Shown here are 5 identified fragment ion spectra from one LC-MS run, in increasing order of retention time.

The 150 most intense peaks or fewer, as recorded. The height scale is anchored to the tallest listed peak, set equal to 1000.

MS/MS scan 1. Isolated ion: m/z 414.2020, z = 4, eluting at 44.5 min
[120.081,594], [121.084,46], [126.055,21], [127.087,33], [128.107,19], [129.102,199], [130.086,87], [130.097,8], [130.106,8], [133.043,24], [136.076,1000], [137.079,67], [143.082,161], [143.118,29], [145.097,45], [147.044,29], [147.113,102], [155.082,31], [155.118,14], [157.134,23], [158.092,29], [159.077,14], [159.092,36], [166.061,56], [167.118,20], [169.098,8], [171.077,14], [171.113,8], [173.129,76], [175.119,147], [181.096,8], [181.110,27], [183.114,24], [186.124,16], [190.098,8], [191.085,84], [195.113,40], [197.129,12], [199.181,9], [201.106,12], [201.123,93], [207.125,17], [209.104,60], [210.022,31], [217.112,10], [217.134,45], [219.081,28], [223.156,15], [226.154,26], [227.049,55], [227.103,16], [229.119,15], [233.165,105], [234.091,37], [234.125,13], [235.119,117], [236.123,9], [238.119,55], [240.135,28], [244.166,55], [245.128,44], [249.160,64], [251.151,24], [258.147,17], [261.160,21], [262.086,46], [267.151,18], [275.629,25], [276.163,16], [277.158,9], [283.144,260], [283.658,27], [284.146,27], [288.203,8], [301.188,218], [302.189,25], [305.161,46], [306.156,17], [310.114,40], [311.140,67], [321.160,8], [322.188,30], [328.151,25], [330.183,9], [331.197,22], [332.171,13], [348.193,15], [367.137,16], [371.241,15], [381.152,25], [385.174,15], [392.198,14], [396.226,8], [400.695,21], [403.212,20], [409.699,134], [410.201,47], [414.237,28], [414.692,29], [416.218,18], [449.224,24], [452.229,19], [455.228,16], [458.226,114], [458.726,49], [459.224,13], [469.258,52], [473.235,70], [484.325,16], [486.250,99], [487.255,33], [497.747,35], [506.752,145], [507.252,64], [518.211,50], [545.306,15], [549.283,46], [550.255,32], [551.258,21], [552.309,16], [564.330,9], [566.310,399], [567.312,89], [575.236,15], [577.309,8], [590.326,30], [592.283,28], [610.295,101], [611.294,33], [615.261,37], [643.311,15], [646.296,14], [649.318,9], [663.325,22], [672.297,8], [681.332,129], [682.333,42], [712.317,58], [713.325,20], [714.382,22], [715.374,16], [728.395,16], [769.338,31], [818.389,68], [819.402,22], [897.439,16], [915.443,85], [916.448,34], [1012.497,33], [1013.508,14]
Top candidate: YFISMPPHAHGDGPK - almost certain, 99%
Modified residues: none; Calculated monoisotopic mass: 1652.7769 Da; Source protein: Outer membrane hemin-binding protein A (TDE_2056, Q73L10)
Labelled peaks: 120.081: imm F | 121.084: imm F isotope | 127.087: GP-CO internal | 129.102: y1-H2O+ | 130.086: y1-NH3+ | 130.106: y1-H2O+ isotope | 136.076: imm Y | 137.079: imm Y isotope | 147.113: y1+ | 155.082: GP internal | 167.118: PP-CO internal | 173.129: IS-CO internal | 181.110: HA-CO internal | 183.114: IS-H2O internal | 191.085: SM-CO internal | 195.113: PP internal | 201.123: IS internal | 207.125: PH-CO internal | 209.104: HA internal | 219.081: SM internal | 226.154: y2-H2O+ | 233.165: FI-CO internal | 235.119: PH internal | 236.123: PH internal isotope | 244.166: y2+ | 261.160: FI internal | 283.144: a2+ | 284.146: a2+ isotope | 301.188: y3+ | 302.189: y3+ isotope | 306.156: PHA internal | 310.114: HGD internal | 311.140: b2+ | 330.183: FIS-H2O internal | 332.171: PPH internal | 348.193: FIS internal | 367.137: HGDG internal | 381.152: AHGD internal | 396.226: a3+ | 400.695: y8-H2O++ | 403.212: PPHA internal | 409.699: y8++ | 410.201: y8++ isotope | 416.218: y4+ | 449.224: y9-H2O++ | 455.228: y5-H2O+ | 458.226: y9++ | 458.726: y9++ isotope | 459.224: y9++ 2nd isotope | 473.235: y5+ | 497.747: y10-H2O++ | 506.752: y10++ | 507.252: y10++ isotope | 592.283: y6-H2O+ | 610.295: y6+ | 611.294: y6+ isotope | 615.261: PHAHGD internal | 663.325: y7-H2O+ | 681.332: y7+ | 682.333: y7+ isotope | 818.389: y8+ | 897.439: y9-H2O+ | 915.443: y9+ | 916.448: y9+ isotope | 1012.497: y10+ | 1013.508: y10+ isotope

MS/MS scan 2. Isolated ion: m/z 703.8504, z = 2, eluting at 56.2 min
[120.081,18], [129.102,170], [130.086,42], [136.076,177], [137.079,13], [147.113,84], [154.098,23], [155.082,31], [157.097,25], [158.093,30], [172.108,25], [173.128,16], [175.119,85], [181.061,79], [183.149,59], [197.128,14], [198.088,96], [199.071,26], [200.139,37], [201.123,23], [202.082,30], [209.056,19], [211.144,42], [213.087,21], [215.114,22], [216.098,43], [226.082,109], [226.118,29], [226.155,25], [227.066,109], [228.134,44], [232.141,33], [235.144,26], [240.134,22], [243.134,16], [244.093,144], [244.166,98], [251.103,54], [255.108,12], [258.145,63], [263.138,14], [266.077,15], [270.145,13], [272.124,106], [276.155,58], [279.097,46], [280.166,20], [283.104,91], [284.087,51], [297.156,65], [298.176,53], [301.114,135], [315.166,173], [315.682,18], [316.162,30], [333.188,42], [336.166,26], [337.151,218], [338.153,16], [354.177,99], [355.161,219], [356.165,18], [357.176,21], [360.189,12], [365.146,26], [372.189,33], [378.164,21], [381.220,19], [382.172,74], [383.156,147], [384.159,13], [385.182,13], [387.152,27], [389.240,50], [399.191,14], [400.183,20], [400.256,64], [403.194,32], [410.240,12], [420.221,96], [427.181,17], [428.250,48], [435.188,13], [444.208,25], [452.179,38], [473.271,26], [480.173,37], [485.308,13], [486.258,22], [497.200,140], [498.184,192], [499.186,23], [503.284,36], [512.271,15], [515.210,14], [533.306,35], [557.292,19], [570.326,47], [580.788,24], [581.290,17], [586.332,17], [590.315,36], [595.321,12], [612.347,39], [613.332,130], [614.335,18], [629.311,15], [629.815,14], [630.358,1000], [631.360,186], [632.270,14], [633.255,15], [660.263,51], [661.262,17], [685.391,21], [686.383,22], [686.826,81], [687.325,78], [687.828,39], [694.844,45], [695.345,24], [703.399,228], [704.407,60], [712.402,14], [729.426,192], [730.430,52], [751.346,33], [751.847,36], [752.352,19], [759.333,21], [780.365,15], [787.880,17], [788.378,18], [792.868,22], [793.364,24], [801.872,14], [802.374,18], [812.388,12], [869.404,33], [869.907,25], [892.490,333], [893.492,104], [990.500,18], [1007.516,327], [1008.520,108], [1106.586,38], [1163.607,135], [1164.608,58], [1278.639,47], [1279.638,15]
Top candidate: QDGVDYVPLSTGR - almost certain, 99%
Modified residues: none; Calculated monoisotopic mass: 1405.6838 Da; Source protein: Carbon starvation protein CstA, putative (TDE_0012, Q73RS3)
Labelled peaks: 129.102: GV-CO internal | 136.076: imm Y | 137.079: imm Y isotope | 157.097: GV internal | 158.093: y1-NH3+ | 173.128: LS-CO internal | 175.119: y1+ | 183.149: PL-CO internal | 197.128: VP internal | 201.123: LS internal | 211.144: PL internal | 215.114: y2-NH3+ | 216.098: a2+ | 226.082: b2-H2O+ | 227.066: b2-NH3+ | 232.141: y2+ | 235.144: YV-CO internal | 244.093: b2+ | 251.103: DY-CO internal | 263.138: YV internal | 272.124: DGV internal | 279.097: DY internal | 280.166: PLS-H2O internal | 283.104: b3-H2O+ | 284.087: b3-NH3+ | 298.176: PLS internal | 301.114: b3+ | 315.682: y6++ | 316.162: y3-NH3+ | 333.188: y3+ | 372.189: a4+ | 378.164: VDY internal | 382.172: b4-H2O+ | 383.156: b4-NH3+ | 384.159: b4-NH3+ isotope | 387.152: DGVD internal | 400.183: b4+ | 403.194: y4-NH3+ | 420.221: y4+ | 435.188: GVDY internal | 497.200: b5-H2O+ | 498.184: b5-NH3+ | 499.186: b5-NH3+ isotope | 515.210: b5+ | 533.306: y5+ | 612.347: y6-H2O+ | 613.332: y6-NH3+ | 614.335: y6-NH3+ isotope | 630.358: y6+ | 631.360: y6+ isotope | 660.263: b6-H2O+ | 661.262: b6-H2O+ isotope | 694.844: precursor-H2O++ | 695.345: precursor-H2O++ isotope | 712.402: y7-NH3+ | 729.426: y7+ | 730.430: y7+ isotope | 759.333: b7-H2O+ | 892.490: y8+ | 893.492: y8+ isotope | 1007.516: y9+ | 1008.520: y9+ isotope | 1106.586: y10+ | 1163.607: y11+ | 1164.608: y11+ isotope | 1278.639: y12+ | 1279.638: y12+ isotope

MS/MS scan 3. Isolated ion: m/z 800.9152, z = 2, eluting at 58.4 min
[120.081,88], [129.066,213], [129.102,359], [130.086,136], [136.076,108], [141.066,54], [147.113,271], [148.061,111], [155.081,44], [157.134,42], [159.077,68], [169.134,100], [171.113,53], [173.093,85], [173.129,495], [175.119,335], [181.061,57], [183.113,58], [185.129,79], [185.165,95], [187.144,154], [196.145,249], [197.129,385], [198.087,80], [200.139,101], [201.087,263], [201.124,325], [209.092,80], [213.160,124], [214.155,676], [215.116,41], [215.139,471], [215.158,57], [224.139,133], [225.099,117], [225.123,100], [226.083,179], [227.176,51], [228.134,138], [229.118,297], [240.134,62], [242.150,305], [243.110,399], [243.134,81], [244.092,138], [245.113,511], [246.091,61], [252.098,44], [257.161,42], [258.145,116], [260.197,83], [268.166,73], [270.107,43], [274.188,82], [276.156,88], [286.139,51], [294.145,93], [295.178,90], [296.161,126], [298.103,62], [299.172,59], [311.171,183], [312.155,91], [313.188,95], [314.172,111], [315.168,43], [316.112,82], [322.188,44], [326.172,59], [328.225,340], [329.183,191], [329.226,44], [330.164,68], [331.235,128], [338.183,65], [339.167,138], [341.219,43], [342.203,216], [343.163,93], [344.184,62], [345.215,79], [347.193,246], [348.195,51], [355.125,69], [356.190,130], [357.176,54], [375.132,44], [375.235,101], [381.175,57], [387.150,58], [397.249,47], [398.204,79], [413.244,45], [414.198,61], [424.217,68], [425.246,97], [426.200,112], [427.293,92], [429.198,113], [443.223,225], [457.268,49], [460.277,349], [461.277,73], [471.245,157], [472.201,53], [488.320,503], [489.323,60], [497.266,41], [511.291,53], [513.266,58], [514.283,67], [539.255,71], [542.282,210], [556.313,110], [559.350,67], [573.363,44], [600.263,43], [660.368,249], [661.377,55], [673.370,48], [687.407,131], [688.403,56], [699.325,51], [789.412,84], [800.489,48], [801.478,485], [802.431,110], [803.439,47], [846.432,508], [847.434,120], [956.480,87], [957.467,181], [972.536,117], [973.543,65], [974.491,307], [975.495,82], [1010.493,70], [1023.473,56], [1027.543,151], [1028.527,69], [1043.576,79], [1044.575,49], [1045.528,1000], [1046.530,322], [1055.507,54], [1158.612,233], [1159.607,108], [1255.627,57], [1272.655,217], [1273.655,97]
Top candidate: SLQNIAQGEGDLTVR - highly likely, 90%
Modified residues: none; Calculated monoisotopic mass: 1599.8216 Da; Source protein: Methyl-accepting chemotaxis protein (TDE_0619, Q73Q25)
Labelled peaks: 173.129: a2+ | 175.119: y1+ | 183.113: b2-H2O+ | 201.124: b2+ | 226.083: GEG-H2O internal | 244.092: GEG internal | 257.161: y2-NH3+ | 274.188: y2+ | 286.139: GDL internal | 299.172: NIA internal | 311.171: b3-H2O+ | 312.155: b3-NH3+ | 313.188: IAQ internal | 329.183: b3+ | 330.164: DLT internal | 356.190: LQN internal | 375.235: y3+ | 426.200: b4-NH3+ | 443.223: b4+ | 488.320: y4+ | 489.323: y4+ isotope | 556.313: b5+ | 660.368: y6+ | 661.377: y6+ isotope | 789.412: y7+ | 846.432: y8+ | 847.434: y8+ isotope | 956.480: y9-H2O+ | 957.467: y9-NH3+ | 974.491: y9+ | 975.495: y9+ isotope | 1045.528: y10+ | 1046.530: y10+ isotope | 1158.612: y11+ | 1159.607: y11+ isotope | 1255.627: y12-NH3+ | 1272.655: y12+ | 1273.655: y12+ isotope

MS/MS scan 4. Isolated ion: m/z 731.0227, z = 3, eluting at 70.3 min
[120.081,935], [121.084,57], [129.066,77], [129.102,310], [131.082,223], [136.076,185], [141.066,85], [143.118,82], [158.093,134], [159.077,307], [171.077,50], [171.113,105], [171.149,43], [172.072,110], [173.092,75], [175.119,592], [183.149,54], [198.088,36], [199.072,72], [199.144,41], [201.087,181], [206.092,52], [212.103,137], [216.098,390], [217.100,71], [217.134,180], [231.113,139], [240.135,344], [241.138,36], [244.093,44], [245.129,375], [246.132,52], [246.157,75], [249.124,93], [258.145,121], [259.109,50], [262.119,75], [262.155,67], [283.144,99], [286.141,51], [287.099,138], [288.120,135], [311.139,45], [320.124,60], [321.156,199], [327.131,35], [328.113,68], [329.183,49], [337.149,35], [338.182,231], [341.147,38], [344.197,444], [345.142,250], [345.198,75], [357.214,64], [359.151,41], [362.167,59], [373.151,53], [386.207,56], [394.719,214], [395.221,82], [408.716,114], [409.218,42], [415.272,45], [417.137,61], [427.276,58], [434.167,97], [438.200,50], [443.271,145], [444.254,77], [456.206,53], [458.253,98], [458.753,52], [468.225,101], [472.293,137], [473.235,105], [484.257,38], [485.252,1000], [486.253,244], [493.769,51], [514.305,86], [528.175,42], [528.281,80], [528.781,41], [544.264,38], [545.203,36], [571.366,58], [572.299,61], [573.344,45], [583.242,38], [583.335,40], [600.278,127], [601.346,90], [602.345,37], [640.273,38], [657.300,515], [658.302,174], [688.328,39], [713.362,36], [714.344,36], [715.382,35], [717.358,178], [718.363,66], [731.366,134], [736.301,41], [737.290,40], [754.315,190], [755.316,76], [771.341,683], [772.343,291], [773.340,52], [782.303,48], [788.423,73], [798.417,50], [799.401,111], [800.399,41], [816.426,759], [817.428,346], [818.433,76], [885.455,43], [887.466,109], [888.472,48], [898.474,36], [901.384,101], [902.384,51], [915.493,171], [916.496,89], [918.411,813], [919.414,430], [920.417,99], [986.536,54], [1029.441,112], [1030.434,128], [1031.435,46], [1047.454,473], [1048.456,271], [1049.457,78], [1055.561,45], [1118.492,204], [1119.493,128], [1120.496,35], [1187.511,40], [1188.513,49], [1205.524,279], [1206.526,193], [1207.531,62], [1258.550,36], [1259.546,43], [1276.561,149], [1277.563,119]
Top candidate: TNEKPFVVASAEFNGDFYR - almost certain, 99%
Modified residues: none; Calculated monoisotopic mass: 2190.0382 Da; Source protein: Peptide ABC transporter, peptide-binding protein OppA (oppA, Q73NT1)
Labelled peaks: 120.081: imm F | 121.084: imm F isotope | 131.082: AS-CO internal | 136.076: imm Y | 141.066: AS-H2O internal | 143.118: VA-CO internal | 158.093: y1-NH3+ | 159.077: AS internal | 171.113: VA internal | 171.149: VV-CO internal | 172.072: NG internal | 173.092: AE-CO internal | 175.119: y1+ | 198.088: b2-H2O+ | 199.072: b2-NH3+ | 199.144: VV internal | 201.087: AE internal | 216.098: b2+ | 217.100: b2+ isotope | 217.134: PF-CO internal | 240.135: EK-H2O internal | 241.138: EK-H2O internal isotope | 244.093: NE internal | 245.129: PF internal | 246.132: PF internal isotope | 258.145: EK internal | 262.119: FN internal | 283.144: FY-CO internal | 287.099: NGD internal | 288.120: SAE internal | 311.139: FY internal | 320.124: GDF internal | 321.156: y2-NH3+ | 327.131: b3-H2O+ | 328.113: b3-NH3+ | 329.183: VASA internal | 338.182: y2+ | 344.197: PFV internal | 345.142: b3+ | 345.198: PFV internal isotope | 357.214: VVAS internal | 408.716: b7++ | 409.218: b7++ isotope | 434.167: FNGD internal | 456.206: b4-NH3+ | 458.253: b8++ | 458.753: b8++ isotope | 468.225: y3-NH3+ | 472.293: KPFV internal | 473.235: b4+ | 485.252: y3+ | 486.253: y3+ isotope | 493.769: b9++ | 514.305: PFVVA internal | 528.281: b10-H2O++ | 528.781: b10-H2O++ isotope | 600.278: y4+ | 640.273: y5-NH3+ | 657.300: y5+ | 658.302: y5+ isotope | 717.358: b6+ | 718.363: b6+ isotope | 754.315: y6-NH3+ | 755.316: y6-NH3+ isotope | 771.341: y6+ | 772.343: y6+ isotope | 773.340: y6+ 2nd isotope | 798.417: b7-H2O+ | 799.401: b7-NH3+ | 800.399: b7-NH3+ isotope | 816.426: b7+ | 817.428: b7+ isotope | 818.433: b7+ 2nd isotope | 898.474: b8-NH3+ | 901.384: y7-NH3+ | 902.384: y7-NH3+ isotope | 915.493: b8+ | 916.496: b8+ isotope | 918.411: y7+ | 919.414: y7+ isotope | 920.417: y7+ 2nd isotope | 986.536: b9+ | 1029.441: y8-H2O+ | 1030.434: y8-NH3+ | 1031.435: y8-NH3+ isotope | 1047.454: y8+ | 1048.456: y8+ isotope | 1049.457: y8+ 2nd isotope | 1055.561: b10-H2O+ | 1118.492: y9+ | 1119.493: y9+ isotope | 1120.496: y9+ 2nd isotope | 1187.511: y10-H2O+ | 1188.513: y10-H2O+ isotope | 1205.524: y10+ | 1206.526: y10+ isotope | 1207.531: y10+ 2nd isotope | 1258.550: y11-H2O+ | 1259.546: y11-H2O+ isotope | 1276.561: y11+ | 1277.563: y11+ isotope

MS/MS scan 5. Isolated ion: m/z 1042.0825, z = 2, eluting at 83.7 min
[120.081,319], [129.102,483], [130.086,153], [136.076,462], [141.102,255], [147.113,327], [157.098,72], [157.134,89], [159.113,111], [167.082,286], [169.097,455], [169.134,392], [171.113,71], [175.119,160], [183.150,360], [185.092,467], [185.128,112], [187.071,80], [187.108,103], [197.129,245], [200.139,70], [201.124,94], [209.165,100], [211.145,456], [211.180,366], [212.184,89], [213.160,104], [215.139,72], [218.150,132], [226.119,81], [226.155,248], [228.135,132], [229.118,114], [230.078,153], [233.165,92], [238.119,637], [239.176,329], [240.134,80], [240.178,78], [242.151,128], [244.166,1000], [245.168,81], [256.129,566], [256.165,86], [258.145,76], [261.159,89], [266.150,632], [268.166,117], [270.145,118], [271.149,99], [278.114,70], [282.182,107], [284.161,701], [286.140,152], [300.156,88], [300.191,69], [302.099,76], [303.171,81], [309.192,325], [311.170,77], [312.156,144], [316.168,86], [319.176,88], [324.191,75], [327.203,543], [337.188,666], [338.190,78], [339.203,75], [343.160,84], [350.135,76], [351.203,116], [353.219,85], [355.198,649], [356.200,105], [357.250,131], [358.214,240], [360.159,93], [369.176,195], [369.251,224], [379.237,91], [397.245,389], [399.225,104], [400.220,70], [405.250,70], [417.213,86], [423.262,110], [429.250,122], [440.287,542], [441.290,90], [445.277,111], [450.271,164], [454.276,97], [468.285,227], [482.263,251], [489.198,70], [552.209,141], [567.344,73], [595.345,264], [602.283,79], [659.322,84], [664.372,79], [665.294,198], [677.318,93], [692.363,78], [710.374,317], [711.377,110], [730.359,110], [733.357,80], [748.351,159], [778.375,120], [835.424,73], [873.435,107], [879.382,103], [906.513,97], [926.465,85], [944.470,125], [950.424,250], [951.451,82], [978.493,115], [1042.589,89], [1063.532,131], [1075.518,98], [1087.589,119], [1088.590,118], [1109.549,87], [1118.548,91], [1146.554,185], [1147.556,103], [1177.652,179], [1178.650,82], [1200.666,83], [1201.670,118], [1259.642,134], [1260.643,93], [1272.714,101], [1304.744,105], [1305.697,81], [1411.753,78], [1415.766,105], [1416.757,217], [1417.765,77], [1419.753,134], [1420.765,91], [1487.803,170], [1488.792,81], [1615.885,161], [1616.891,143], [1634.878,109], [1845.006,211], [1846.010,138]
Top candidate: APSVLPVDGIIDYAMALLPK - almost certain, 99%
Modified residues: none; Calculated monoisotopic mass: 2082.1435 Da; Source protein: Haem-binding uptake Tiki superfamily ChaN domain-containing protein (TDE_1290, Q73N65)
Labelled peaks: 129.102: y1-H2O+ | 130.086: y1-NH3+ | 136.076: imm Y | 141.102: a2+ | 147.113: y1+ | 169.097: b2+ | 226.155: y2-H2O+ | 228.135: a3+ | 238.119: b3-H2O+ | 244.166: y2+ | 245.168: y2+ isotope | 256.129: b3+ | 266.150: PSV-H2O internal | 282.182: SVL-H2O internal | 284.161: PSV internal | 286.140: DGI internal | 300.191: SVL internal | 312.156: PVD internal | 316.168: MAL internal | 327.203: a4+ | 337.188: b4-H2O+ | 338.190: b4-H2O+ isotope | 350.135: DYA internal | 355.198: b4+ | 356.200: b4+ isotope | 357.250: y3+ | 369.176: PVDG internal | 397.245: PSVL internal | 399.225: DGII internal | 429.250: MALL internal | 440.287: a5+ | 441.290: a5+ isotope | 450.271: b5-H2O+ | 468.285: b5+ | 482.263: PVDGI internal | 595.345: PVDGII internal | 906.513: y8+ | 1177.652: b12+ | 1178.650: b12+ isotope | 1411.753: b14+ | 1419.753: y13+ | 1420.765: y13+ isotope | 1615.885: y15+ | 1616.891: y15+ isotope

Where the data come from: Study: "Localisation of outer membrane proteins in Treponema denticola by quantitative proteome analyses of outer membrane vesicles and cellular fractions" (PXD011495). This sample is of Treponema denticola ATCC 35405 origin. Experimental condition: strain: ATCC 35405. Protease for the digest: trypsin. MS instrument: Q Exactive | fragmentation: HCD.